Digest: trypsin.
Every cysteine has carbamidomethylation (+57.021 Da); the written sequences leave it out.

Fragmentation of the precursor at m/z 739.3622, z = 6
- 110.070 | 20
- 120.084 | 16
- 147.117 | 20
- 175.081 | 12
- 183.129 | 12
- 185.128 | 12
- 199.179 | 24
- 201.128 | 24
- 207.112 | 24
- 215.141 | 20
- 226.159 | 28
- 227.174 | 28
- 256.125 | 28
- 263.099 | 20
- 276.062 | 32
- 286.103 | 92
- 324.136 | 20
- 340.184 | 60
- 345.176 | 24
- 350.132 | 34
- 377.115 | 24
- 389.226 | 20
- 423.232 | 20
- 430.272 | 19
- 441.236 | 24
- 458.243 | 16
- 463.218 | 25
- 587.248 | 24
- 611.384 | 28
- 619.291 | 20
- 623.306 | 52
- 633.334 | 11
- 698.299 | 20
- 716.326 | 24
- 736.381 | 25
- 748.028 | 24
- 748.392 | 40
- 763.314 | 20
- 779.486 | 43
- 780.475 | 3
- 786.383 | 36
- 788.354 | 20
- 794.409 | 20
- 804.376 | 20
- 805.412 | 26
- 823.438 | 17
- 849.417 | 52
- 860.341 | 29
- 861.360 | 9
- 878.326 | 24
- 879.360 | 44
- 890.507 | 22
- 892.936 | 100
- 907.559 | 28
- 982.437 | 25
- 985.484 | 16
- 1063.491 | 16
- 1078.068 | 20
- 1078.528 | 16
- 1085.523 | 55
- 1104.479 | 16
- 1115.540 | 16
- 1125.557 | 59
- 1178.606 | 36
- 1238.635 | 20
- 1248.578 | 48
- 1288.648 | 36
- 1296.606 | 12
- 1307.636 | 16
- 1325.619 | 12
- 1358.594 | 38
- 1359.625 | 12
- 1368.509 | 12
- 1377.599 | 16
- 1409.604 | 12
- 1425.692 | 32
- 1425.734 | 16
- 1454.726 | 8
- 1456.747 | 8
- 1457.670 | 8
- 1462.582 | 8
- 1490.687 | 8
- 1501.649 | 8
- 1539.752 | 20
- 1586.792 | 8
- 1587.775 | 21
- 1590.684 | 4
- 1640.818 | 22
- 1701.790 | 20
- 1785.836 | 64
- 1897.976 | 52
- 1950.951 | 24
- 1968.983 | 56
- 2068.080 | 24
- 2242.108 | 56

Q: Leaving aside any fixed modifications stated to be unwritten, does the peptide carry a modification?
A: The answer is no.

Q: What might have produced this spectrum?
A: DCTPIEYPKPDGQISFDLLSSVALSGTNHEHDQPAHLTLK
Probability: 99%

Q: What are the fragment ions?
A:
  110.070 imm H
  147.117 y1
  276.062 b2
  340.184 PIE internal
  345.176 SSVA internal
  350.132 SFD internal
  377.115 b3
  423.232 AHLT internal
  441.236 TPIE internal
  463.218 ISFD internal
  587.248 b5
  611.384 y5
  623.306 PKPDGQ internal
  633.334 y17^3
  698.299 b6-18
  736.381 prec-18^6
  748.028 y21^3
  779.486 y7
  823.438 y23^3
  849.417 y15^2
  861.360 b7-18
  879.360 b7
  890.507 y8-17
  892.936 y16^2
  907.559 y8
  982.437 b17^2
  1078.068 y20^2
  1104.479 b9
  1288.648 y11
  1425.734 y12
  1456.747 y27-18^2
  1501.649 b13
  1539.752 y13
  1640.818 y14
  1701.790 b15
  1897.976 y17
  1950.951 y18-18
  1968.983 y18
  2068.080 y19
  2242.108 y21

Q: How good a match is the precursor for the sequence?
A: The theoretical m/z is 739.3654, which gives an error of -4.4 ppm.

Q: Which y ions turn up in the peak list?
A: y1, y5, y7, y8, y11, y12, y13, y14, y15, y16, y17, y18, y19, y20, y21 and y23.